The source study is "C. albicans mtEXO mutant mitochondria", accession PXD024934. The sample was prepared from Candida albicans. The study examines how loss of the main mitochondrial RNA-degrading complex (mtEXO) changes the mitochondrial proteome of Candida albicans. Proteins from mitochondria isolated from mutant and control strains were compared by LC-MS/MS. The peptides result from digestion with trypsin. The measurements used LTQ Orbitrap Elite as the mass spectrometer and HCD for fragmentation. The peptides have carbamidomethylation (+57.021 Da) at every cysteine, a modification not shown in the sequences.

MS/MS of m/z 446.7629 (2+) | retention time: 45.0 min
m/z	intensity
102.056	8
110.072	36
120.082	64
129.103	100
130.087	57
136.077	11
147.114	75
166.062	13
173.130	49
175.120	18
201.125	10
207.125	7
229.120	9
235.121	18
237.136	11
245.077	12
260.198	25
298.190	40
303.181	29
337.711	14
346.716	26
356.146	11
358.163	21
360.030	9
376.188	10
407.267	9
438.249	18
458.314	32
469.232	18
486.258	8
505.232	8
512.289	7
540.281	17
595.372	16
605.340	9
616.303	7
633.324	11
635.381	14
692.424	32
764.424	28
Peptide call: KEDLFLK [0.99]
Modified residues: none; Calculated mass: 891.5066 Da; Mass error: +5.2 ppm; Bonds covered: 5 of 6; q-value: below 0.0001; Protein: Elongation factor 2 (EFT2, Q5A0M4); Taxon: Candida albicans
Fragment ions: 102.056 (E immonium) | 120.082 (F immonium) | 129.103 (y1-H2O) | 130.087 (y1-NH3) | 147.114 (y1) | 235.121 (b4-NH3++) | 260.198 (y2) | 356.146 (b3-NH3) | 358.163 (int. EDL) | 376.188 (int. DLF) | 407.267 (y3) | 438.249 (precursor-NH3++) | 469.232 (b4-NH3) | 486.258 (b4) | 505.232 (int. EDLF) | 616.303 (b5-NH3) | 633.324 (b5) | 635.381 (y5) | 764.424 (y6)